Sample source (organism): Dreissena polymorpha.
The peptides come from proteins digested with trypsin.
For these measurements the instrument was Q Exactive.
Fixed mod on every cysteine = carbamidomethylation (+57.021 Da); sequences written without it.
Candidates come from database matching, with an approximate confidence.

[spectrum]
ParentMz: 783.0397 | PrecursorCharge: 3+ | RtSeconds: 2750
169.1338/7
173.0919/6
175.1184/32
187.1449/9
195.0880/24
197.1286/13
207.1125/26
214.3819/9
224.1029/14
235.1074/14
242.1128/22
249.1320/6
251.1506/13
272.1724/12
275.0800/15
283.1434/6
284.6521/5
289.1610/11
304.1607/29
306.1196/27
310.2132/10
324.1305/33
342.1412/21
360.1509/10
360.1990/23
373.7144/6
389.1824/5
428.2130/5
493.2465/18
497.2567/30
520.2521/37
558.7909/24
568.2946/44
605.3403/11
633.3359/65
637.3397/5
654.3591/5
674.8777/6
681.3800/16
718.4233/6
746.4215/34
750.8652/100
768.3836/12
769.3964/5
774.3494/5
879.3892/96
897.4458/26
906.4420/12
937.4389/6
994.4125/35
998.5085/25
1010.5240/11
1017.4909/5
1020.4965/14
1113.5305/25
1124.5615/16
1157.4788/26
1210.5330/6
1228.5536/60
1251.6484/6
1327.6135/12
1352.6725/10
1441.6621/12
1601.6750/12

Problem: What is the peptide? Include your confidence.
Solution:
* HGEPVIICNVDDTDTIAHANR, probability 99%

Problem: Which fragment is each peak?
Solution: PV-CO internal = 169.1338; y1 = 175.1184; b2 = 195.0880; PV internal = 197.1286; y4++ = 249.1320; CN internal = 275.0800; y5++ = 284.6521; y2 = 289.1610; b3-H2O = 306.1196; PVI internal = 310.2132; b3 = 324.1305; y3 = 360.1990; b7++ = 373.7144; y4 = 497.2567; b5 = 520.2521; y5 = 568.2946; a6 = 605.3403; b6 = 633.3359; y6 = 681.3800; a7 = 718.4233; b7 = 746.4215; b14-H2O++ = 774.3494; y8 = 897.4458; b8 = 906.4420; y9 = 998.5085; b9 = 1020.4965; y10 = 1113.5305; y11-H2O = 1210.5330; y11 = 1228.5536; y12 = 1327.6135; y13 = 1441.6621; y14 = 1601.6750